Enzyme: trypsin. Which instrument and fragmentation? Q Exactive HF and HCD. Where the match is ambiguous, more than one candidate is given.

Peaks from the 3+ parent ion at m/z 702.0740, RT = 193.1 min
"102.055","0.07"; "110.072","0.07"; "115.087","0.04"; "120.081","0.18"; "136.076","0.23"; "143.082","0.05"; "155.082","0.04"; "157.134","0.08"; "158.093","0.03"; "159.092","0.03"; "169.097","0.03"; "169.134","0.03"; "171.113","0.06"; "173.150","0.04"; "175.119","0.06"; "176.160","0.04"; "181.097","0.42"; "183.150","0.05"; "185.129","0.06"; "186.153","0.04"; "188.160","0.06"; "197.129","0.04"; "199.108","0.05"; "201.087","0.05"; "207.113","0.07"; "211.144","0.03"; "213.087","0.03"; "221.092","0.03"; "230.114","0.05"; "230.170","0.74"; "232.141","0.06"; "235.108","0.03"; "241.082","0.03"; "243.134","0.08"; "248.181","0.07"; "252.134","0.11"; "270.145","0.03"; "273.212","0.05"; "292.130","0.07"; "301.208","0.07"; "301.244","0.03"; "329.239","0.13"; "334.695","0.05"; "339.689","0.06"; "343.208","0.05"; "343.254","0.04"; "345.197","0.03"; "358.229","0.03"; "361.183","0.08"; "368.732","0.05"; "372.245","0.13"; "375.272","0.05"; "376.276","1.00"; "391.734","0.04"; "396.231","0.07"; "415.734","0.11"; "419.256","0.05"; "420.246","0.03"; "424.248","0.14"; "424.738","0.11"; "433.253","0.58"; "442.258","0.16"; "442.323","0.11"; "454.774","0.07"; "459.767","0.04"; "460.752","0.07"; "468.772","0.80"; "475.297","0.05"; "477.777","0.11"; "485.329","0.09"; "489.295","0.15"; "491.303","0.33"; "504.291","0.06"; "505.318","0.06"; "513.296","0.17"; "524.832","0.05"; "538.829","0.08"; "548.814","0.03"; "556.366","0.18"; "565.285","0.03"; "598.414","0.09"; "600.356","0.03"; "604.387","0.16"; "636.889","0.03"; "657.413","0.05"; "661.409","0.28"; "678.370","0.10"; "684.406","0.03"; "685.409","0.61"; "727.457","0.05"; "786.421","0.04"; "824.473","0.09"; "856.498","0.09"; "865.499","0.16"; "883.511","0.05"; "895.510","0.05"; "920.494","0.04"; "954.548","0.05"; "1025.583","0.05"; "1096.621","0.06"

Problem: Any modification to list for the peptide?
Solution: Yes. Present: a TMT 6/10/11-plex tag on the N-terminus and a TMT 6/10/11-plex tag on K16.

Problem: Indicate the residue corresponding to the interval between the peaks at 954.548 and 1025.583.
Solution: Peak-to-peak difference 71.035; matches alanine (A), residue mass 71.037.

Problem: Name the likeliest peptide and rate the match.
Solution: (+229.16)-VINEPTAAAIAYGLDK(+229.16) (confidence 99%)

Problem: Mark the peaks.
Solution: {"376.276": "y1 +K(+229.16)", "491.303": "y2 +D", "604.387": "y3 +L", "661.409": "y4 +G", "824.473": "y5 +Y", "895.510": "y6 +A", "329.239": "b1 +(+229.16)-V", "442.323": "b2 +I", "556.366": "b3 +N", "685.409": "b4 +E", "883.511": "b6 +PT", "954.548": "b7 +A", "1025.583": "b8 +A", "1096.621": "b9 +A", "865.499": "b6-18", "301.244": "a1", "657.413": "a4", "252.134": "internal PTA-18", "270.145": "internal PTA", "292.130": "internal AYG", "102.055": "E immonium", "136.076": "Y immonium", "230.170": "intact tag"}